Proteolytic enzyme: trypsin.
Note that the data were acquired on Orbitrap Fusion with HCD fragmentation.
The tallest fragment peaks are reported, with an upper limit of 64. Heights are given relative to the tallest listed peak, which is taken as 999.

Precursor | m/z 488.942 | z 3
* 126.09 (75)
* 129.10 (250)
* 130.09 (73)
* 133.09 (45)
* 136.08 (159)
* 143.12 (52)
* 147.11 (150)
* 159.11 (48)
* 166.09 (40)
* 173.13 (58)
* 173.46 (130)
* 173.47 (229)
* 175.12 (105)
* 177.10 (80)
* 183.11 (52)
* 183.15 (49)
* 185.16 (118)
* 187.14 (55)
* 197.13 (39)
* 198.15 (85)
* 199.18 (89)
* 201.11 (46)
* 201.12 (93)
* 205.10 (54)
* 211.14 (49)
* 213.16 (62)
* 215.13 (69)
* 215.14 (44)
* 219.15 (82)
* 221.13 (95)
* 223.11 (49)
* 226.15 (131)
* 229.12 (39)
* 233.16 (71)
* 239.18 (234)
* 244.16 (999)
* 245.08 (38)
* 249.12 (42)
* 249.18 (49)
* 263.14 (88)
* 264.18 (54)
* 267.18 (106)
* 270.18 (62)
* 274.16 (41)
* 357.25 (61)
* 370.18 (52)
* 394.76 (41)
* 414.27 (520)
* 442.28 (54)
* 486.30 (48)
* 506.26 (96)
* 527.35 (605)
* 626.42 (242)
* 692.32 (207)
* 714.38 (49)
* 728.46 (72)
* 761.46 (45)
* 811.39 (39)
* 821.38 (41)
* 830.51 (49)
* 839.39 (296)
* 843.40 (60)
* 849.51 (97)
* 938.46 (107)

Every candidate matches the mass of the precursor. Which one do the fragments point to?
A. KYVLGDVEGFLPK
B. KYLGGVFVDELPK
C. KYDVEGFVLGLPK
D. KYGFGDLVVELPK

Answer C: KYDVEGFVLGLPK.

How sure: 0.99
Peak assignments:
- 129.10: y1-18
- 130.09: y1-17
- 136.08: Y immonium
- 147.11: y1
- 177.10: int. GF-28
- 183.15: int. LP-28
- 185.16: int. VL-28
- 201.12: int. VE-28
- 205.10: int. GF
- 211.14: int. LP
- 213.16: int. VL
- 226.15: y2-18
- 229.12: int. VE
- 244.16: y2
- 264.18: y5^2
- 270.18: int. VLG
- 357.25: y3
- 414.27: y4
- 506.26: b4
- 527.35: y5
- 626.42: y6
- 692.32: b6
- 811.39: a7
- 821.38: b7-18
- 830.51: y8
- 839.39: b7
- 938.46: b8